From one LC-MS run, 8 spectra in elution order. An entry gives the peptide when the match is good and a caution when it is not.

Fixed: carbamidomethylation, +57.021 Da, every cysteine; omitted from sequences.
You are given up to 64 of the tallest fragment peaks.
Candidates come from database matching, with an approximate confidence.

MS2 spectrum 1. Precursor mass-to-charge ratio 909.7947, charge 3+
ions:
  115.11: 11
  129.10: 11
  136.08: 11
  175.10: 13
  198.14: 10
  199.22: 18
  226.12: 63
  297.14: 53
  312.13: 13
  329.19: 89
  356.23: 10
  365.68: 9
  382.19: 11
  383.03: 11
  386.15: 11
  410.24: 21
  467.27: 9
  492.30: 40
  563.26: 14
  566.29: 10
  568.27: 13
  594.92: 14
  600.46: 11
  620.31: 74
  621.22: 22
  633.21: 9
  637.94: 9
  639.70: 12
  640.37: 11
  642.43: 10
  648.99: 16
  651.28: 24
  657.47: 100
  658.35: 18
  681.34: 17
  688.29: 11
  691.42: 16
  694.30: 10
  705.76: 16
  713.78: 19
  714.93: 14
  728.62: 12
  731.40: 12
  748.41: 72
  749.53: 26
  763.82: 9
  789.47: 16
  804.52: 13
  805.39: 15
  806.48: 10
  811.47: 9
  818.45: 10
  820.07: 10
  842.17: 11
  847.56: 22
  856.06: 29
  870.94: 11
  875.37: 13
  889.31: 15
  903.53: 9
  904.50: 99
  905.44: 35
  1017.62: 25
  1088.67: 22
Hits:
* IIGSFN[+0.9840]HGSMANALPQALGVQGAYPGR | 0.75
* IIGSFNHGSMAN[+0.9840]ALPQALGVQGAYPGR | 0.15
The fragments leave the site open.
Source protein: Pyruvate dehydrogenase [ubiquinone] (poxB, A0ABU5LSY9)
Observed mass: 2726.362 Da
Explained peaks for the first candidate:
m/z 136.08: imm Y
m/z 175.10: y(1)+
m/z 199.22: a(2)+
m/z 329.19: y(3)+
m/z 492.30: y(4)+
m/z 563.26: y(5)+
m/z 620.31: y(6)+
m/z 621.22: y(6)+ iso1
m/z 642.43: b(13)-H2O++
m/z 651.28: b(13)++
m/z 657.47: y(13)++
m/z 731.40: y(7)-NH3+
m/z 748.41: y(7)+
m/z 811.47: b(16)-H2O++
m/z 842.17: y(17)++
m/z 847.56: y(8)+
m/z 856.06: b(17)++
m/z 904.50: y(9)+
m/z 905.44: y(9)+ iso1
m/z 1017.62: y(10)+
m/z 1088.67: y(11)+

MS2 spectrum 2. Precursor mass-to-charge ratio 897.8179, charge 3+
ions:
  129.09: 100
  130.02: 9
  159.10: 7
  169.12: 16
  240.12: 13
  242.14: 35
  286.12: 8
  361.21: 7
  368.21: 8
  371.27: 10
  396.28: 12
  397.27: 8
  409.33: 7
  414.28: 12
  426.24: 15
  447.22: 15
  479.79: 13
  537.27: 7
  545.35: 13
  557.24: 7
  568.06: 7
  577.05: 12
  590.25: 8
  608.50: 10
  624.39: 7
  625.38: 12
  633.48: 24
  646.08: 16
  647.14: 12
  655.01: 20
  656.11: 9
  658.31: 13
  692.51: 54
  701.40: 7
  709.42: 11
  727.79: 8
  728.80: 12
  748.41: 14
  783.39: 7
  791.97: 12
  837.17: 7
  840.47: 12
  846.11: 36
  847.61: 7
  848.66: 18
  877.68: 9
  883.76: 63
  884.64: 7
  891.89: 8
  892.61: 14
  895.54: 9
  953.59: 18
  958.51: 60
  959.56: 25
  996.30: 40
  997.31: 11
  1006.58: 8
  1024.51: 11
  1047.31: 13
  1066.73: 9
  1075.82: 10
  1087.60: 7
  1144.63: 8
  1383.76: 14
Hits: no peptide assigned
Observed mass: 2690.432 Da

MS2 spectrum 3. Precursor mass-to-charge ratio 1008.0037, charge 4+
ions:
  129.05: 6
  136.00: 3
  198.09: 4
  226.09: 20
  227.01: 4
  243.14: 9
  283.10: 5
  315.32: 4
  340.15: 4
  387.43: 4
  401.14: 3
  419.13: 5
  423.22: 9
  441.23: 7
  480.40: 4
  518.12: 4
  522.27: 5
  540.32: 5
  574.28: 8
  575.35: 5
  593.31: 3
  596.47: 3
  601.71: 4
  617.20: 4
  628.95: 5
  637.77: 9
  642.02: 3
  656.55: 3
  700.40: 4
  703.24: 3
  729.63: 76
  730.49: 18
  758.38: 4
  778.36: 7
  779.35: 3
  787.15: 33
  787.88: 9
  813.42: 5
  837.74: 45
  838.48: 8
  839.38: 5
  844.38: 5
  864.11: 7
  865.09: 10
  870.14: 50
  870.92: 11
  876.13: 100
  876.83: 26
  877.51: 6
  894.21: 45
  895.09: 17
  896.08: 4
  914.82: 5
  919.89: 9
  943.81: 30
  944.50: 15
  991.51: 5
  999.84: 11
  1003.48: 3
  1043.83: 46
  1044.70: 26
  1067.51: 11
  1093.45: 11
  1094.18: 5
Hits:
* TSDDVEALKNEAMPQGGTVAEVLTN[+0.9840]NVATIGENQSLRR | 0.55
* TSDDVEALKNEAMPQGGTVAEVLTNN[+0.9840]VATIGENQSLRR | 0.15
* TSDDVEALKNEAMPQGGTVAEVLTNNVATIGEN[+0.9840]QSLRR | 0.10
The fragments leave the site open.
Source protein: Elongation factor Ts (tsf, A0A7Y7QWZ3)
Observed mass: 4027.986 Da
Explained peaks for the first candidate:
m/z 401.14: b(4)-H2O+
m/z 419.13: b(4)+
m/z 518.12: b(5)+
m/z 637.77: b(12)++
m/z 729.63: y(13)++
m/z 787.15: y(14)++
m/z 813.42: b(8)-H2O+
m/z 837.74: y(15)++ or y(24)-H2O+++
m/z 876.13: y(25)+++
m/z 894.21: y(16)++
m/z 919.89: y(26)+++
m/z 1043.83: y(19)++
m/z 1093.45: y(20)++

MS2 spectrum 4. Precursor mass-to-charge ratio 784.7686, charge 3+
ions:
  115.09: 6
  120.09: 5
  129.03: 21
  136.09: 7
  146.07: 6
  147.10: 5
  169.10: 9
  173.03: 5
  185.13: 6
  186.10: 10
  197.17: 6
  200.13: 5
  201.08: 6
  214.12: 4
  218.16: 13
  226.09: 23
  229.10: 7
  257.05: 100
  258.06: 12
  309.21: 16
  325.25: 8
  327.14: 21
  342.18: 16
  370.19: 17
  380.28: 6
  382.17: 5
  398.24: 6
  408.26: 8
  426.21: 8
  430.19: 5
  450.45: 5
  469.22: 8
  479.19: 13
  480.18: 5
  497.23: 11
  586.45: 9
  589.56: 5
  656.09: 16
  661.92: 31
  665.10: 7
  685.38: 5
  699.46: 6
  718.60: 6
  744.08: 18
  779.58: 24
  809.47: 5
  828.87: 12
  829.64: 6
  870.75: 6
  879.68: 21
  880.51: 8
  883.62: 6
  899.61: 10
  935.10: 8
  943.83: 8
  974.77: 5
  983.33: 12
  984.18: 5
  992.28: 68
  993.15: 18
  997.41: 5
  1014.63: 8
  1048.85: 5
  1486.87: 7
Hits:
* AGQLPQTVAPVLYDITVRPDAK | 0.99
Molecular formula: C106H174N28O32
Calculated monoisotopic mass: 2351.2849 Da
Observed mass: 2351.284 Da
Explained peaks:
m/z 129.03: b(2)+
m/z 136.09: imm Y
m/z 200.13: y(2)-H2O+
m/z 201.08: y(2)-NH3+
m/z 218.16: y(2)+
m/z 229.10: a(3)+
m/z 257.05: b(3)+
m/z 342.18: a(4)+
m/z 370.19: b(4)+
m/z 430.19: y(4)+
m/z 586.45: y(5)+
m/z 589.56: y(10)++
m/z 656.09: y(18)-H2O+++ or y(18)-NH3+++
m/z 661.92: y(18)+++
m/z 685.38: y(6)+
m/z 718.60: b(14)-H2O++
m/z 744.08: y(13)++
m/z 779.58: y(14)++
m/z 828.87: y(15)++
m/z 879.68: y(16)++
m/z 899.61: y(8)+
m/z 943.83: y(17)++
m/z 983.33: y(18)-H2O++
m/z 992.28: y(18)++
m/z 1014.63: y(9)+
m/z 1048.85: y(19)++
m/z 1486.87: y(13)+

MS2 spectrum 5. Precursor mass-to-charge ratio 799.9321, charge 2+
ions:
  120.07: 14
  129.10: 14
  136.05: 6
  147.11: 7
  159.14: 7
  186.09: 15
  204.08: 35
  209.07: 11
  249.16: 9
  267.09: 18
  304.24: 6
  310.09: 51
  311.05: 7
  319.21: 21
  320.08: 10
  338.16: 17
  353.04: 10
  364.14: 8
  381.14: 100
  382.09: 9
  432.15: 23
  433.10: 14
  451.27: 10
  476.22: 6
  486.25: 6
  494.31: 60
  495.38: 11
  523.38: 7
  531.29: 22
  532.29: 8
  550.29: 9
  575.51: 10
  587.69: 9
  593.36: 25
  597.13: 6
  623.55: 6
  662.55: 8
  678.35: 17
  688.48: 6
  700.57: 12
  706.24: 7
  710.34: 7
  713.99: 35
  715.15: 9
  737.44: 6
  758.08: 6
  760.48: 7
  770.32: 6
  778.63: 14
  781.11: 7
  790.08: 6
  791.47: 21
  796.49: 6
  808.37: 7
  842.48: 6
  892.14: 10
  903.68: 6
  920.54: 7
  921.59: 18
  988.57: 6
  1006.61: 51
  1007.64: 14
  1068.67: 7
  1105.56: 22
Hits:
* [+43.0058]-EHALVSQLFVIDGK | 0.90
Molecular formula: C72H115N19O22
Calculated monoisotopic mass: 1597.8464 Da
Source protein: Elongation factor Ts (tsf, A0ABU5LW71)
Observed mass: 1597.850 Da
Explained peaks:
m/z 120.07: imm F
m/z 129.10: y(1)-H2O+
m/z 147.11: y(1)+
m/z 186.09: y(2)-H2O+
m/z 204.08: y(2)+
m/z 310.09: b(2)+
m/z 319.21: y(3)+
m/z 353.04: a(3)+
m/z 381.14: b(3)+
m/z 382.09: b(3)+ iso1
m/z 432.15: y(4)+
m/z 476.22: b(4)-H2O+
m/z 494.31: b(4)+
m/z 495.38: b(4)+ iso1
m/z 531.29: y(5)+
m/z 532.29: y(5)+ iso1
m/z 593.36: b(5)+
m/z 678.35: y(6)+
m/z 713.99: y(13)++
m/z 791.47: y(7)+
m/z 808.37: b(7)+
m/z 921.59: b(8)+
m/z 988.57: y(9)-H2O+
m/z 1006.61: y(9)+
m/z 1007.64: y(9)+ iso1
m/z 1068.67: b(9)+
m/z 1105.56: y(10)+

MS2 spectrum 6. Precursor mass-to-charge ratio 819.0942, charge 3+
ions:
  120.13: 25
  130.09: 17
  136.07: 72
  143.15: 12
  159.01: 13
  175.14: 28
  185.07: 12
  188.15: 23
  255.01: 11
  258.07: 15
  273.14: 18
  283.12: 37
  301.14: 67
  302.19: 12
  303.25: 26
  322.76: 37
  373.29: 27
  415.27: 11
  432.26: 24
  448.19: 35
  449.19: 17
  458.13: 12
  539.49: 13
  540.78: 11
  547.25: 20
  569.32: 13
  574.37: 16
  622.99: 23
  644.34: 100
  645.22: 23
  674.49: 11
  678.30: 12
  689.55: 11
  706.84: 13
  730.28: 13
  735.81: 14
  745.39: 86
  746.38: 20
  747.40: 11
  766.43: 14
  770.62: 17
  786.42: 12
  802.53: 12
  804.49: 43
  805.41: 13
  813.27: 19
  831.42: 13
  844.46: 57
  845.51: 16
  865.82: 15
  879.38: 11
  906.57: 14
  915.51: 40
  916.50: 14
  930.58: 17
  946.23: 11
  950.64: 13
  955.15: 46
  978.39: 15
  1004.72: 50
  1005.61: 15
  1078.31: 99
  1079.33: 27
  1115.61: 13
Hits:
* [+43.0058]-GSLFVTRPTLFDYAVTPDEKR | 0.85
Molecular formula: C111H171N29O34
Calculated monoisotopic mass: 2454.2543 Da
Source protein: Quinone oxidoreductase (N4G62_12930, A0ABU5LSM2)
Observed mass: 2454.261 Da
Explained peaks:
m/z 120.13: imm F
m/z 136.07: imm Y
m/z 175.14: y(1)+
m/z 188.15: b(2)+
m/z 273.14: a(3)+
m/z 283.12: b(3)-H2O+
m/z 301.14: b(3)+
m/z 303.25: y(2)+
m/z 322.76: y(5)++
m/z 373.29: y(6)++
m/z 415.27: y(3)-NH3+
m/z 432.26: y(3)+
m/z 448.19: b(4)+
m/z 547.25: y(4)+ or b(5)+
m/z 622.99: b(11)-H2O++
m/z 644.34: y(5)+
m/z 645.22: y(5)+ iso1
m/z 689.55: b(12)++
m/z 745.39: y(6)+
m/z 746.38: y(6)+ iso1
m/z 786.42: b(7)-H2O+
m/z 804.49: b(7)+
m/z 805.41: b(7)+ iso1
m/z 813.27: parent-H2O+++
m/z 844.46: y(7)+
m/z 845.51: y(7)+ iso1
m/z 906.57: b(16)++
m/z 915.51: y(8)+
m/z 916.50: y(8)+ iso1
m/z 946.23: b(17)-H2O++ or y(16)-H2O++
m/z 955.15: y(16)++ or b(17)++
m/z 1004.72: y(17)++
m/z 1078.31: y(18)++
m/z 1115.61: b(10)+

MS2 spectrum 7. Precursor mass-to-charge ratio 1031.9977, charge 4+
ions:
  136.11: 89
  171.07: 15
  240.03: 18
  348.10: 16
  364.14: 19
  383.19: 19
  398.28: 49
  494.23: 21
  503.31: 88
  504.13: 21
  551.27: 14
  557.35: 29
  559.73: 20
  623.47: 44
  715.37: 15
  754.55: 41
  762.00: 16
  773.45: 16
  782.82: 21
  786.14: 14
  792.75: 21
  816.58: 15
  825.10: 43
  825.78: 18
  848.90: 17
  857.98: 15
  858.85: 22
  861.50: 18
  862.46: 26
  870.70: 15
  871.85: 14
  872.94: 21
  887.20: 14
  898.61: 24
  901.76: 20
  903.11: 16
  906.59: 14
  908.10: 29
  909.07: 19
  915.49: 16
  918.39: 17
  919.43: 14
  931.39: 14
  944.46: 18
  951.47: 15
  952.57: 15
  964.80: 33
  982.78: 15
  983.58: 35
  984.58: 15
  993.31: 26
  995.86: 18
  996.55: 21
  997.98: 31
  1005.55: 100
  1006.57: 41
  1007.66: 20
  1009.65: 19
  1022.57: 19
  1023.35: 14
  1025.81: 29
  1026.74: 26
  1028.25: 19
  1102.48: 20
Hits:
* GLAGEDEDEHSRYLECEVNGLVVASLYLPNGNPQPGPK as its M+1 isotope | 0.85
Molecular formula: C178H275N49O62S
Calculated monoisotopic mass: 4122.9593 Da
Observed mass: 4123.962 Da (M+1 peak)
Explained peaks:
m/z 136.11: imm Y
m/z 171.07: b(2)+
m/z 398.28: y(4)+
m/z 503.31: y(10)++
m/z 623.47: y(6)+
m/z 754.55: b(20)+++
m/z 825.10: b(22)+++
m/z 931.39: b(16)++
m/z 995.86: y(27)+++ or b(17)++
m/z 1005.55: y(10)+
m/z 1006.57: y(10)+ iso1
m/z 1102.48: b(19)++

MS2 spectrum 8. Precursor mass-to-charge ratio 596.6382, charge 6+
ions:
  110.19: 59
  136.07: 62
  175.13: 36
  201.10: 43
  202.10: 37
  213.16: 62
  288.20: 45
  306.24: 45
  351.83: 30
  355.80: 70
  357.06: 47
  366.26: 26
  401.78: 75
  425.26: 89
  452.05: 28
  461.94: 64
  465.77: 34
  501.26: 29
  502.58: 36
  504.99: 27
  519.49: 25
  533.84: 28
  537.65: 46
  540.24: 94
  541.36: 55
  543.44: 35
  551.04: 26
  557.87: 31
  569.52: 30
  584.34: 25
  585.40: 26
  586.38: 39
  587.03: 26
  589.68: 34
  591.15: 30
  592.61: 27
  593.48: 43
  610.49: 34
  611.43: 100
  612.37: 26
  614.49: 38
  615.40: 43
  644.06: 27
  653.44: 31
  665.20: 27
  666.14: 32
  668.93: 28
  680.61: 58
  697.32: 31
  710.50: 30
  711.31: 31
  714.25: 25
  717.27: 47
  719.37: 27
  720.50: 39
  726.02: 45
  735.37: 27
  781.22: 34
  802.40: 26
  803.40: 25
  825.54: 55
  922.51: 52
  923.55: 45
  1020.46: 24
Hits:
* [+43.0058]-NAHAVEHQALALIDRQLDHLSNYPDVADHLR | 0.90
Molecular formula: C154H240N50O49
Calculated monoisotopic mass: 3573.7825 Da
Observed mass: 3573.786 Da
Explained peaks:
m/z 110.19: imm H
m/z 136.07: imm Y
m/z 175.13: y(1)+
m/z 201.10: a(2)+
m/z 288.20: y(2)+
m/z 366.26: b(3)+
m/z 401.78: b(7)++
m/z 425.26: y(3)+
m/z 465.77: b(8)++
m/z 501.26: b(9)++
m/z 540.24: y(4)+
m/z 543.44: y(9)++
m/z 557.87: b(10)++
m/z 611.43: y(5)+
m/z 612.37: y(5)+ iso1
m/z 644.06: y(11)++
m/z 665.20: b(6)+
m/z 710.50: y(6)+
m/z 802.40: b(7)+
m/z 825.54: y(7)+
m/z 922.51: y(8)+
m/z 1020.46: b(18)++

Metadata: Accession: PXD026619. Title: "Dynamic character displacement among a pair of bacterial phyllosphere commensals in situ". Species in the dataset: Rhizobium sp. Leaf68 and Sphingomonas sp. Leaf257. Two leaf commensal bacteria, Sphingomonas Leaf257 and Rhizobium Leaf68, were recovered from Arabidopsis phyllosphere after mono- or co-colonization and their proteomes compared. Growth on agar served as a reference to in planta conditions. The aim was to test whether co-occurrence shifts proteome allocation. The peptides come from proteins digested with trypsin. Note that the data were acquired on Orbitrap Fusion with HCD fragmentation. Fragments were measured at unit resolution, so match them within 0.5 m/z.